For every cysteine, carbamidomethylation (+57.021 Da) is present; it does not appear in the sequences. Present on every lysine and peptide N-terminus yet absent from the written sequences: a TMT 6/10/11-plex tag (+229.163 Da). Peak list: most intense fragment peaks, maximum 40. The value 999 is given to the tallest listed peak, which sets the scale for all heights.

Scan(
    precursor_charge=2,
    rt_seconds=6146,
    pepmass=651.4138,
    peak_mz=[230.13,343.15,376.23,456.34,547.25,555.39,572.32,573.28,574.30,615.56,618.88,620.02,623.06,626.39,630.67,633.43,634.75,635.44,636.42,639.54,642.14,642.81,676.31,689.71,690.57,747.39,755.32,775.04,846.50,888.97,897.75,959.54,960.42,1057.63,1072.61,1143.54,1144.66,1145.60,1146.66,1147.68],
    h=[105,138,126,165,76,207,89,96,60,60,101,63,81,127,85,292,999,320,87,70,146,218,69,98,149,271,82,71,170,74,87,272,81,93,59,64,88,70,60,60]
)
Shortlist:
- ILVAENGK - 99%
Calculated monoisotopic mass: 1300.8120 Da
Explained intensity: 32%
Backbone bonds with an ion: 6 of 7
Protein: Cyclin-D1-binding protein 1 (Ccndbp1, Q3TVC7)
Protein's organism: Mus musculus
Order not fixed by the main ion series: N6-G7
Fragment assignments:
ion	m/z
b(1)	343.15
y(1)	376.23
b(2)	456.34
y(3)	547.25
b(3)	555.39
b(4)	626.39
y(4)	676.31
y(5)	747.39
b(5)	755.32
y(6)	846.50
y(7)	959.54
y(7)+i	960.42

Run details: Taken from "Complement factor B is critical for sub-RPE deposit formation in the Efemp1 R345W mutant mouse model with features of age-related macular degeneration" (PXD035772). The sample analysed here came from Mus musculus. Proteolysis was carried out with trypsin. These are CID spectra acquired on Orbitrap Fusion Lumos. Fragment masses are of low resolution, good to about 0.5 m/z.